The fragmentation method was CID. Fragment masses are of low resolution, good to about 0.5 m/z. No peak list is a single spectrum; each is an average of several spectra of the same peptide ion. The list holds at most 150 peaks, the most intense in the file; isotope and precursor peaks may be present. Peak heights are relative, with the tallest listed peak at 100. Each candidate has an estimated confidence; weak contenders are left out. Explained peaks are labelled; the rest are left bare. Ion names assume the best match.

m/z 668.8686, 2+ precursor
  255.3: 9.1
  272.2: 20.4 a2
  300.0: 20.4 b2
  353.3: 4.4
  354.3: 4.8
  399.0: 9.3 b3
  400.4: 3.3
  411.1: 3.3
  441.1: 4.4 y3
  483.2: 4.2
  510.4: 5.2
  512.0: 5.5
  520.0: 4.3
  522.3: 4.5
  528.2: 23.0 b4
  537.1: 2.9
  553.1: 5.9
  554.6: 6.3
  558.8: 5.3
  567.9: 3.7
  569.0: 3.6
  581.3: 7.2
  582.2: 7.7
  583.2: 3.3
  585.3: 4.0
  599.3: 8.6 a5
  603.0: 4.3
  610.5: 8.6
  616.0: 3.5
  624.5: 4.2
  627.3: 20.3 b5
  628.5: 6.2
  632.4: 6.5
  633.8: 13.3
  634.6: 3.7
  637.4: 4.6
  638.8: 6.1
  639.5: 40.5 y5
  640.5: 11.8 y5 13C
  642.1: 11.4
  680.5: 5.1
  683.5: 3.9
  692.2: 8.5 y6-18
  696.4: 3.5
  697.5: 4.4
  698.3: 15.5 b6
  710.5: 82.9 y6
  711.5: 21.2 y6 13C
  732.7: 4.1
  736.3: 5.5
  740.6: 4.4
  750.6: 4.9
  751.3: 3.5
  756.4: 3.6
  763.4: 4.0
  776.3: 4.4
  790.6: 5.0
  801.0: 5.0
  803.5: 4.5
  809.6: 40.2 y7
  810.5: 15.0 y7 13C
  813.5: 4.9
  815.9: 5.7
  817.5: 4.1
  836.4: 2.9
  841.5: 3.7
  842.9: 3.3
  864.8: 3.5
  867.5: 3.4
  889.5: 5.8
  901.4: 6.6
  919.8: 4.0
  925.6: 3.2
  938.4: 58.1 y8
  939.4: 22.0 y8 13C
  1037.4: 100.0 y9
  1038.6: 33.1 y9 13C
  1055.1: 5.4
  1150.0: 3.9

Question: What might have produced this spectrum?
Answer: WLVEVAPTFFK
ID confidence: 0.99

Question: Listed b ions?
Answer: b2, b3, b4, b5 and b6.

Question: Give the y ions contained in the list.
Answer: y3, y5, y6, y7, y8 and y9.

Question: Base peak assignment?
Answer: m/z 1037.4: y9, the last 9 residues (VEVAPTFFK), charge 1+.

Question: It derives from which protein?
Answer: Pre-mRNA-splicing factor ATP-dependent RNA helicase prp22 (prp22, O42643), residues 1119 to 1129.